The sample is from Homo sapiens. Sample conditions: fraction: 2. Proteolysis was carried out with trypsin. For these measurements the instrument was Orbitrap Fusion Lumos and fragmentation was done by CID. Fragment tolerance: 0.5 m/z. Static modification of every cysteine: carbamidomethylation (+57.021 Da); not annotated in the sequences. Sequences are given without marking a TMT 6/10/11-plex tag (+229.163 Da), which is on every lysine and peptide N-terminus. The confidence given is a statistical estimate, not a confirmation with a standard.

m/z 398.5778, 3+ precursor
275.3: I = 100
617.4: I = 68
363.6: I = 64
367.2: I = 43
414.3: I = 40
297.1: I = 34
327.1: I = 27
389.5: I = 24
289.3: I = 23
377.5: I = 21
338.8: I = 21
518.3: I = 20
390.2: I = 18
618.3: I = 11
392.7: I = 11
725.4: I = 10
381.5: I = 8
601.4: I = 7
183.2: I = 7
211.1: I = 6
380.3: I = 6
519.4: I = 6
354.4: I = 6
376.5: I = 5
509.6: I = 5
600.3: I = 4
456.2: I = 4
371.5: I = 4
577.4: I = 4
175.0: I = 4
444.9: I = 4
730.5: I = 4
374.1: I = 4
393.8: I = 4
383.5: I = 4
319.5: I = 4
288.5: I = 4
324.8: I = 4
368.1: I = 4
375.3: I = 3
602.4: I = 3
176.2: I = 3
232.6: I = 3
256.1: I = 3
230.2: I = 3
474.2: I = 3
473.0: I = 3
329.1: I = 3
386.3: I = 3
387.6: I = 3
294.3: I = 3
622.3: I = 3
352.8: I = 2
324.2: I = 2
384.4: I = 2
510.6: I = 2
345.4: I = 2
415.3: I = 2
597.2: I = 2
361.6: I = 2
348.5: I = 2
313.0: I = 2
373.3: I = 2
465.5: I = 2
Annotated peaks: 175.0 is y1 +R, 389.5 is y3 +TL, 518.3 is y4 +E, 617.4 is y5 +V, 730.5 is y6 +I, 414.3 is y7(2+) +P, 367.2 is b1 +H, 577.4 is b3 +PI, 289.3 is b3(2+), 338.8 is b4(2+) +V, 392.7 is parent-H2O(3+), 368.1 is b1 M+1, 519.4 is y4 M+1, 618.3 is y5 M+1
Ranked matches: {"HPIVETLR": 0.99}
PTMs: only the fixed ones
Molecular formula: C51[13C]4H93N14[15N]O14
Precursor mass error: -1.3 ppm
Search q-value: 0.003
Protein's organism: Homo sapiens
Observed mass: 1192.712 Da
Order taken from the database: T6-L7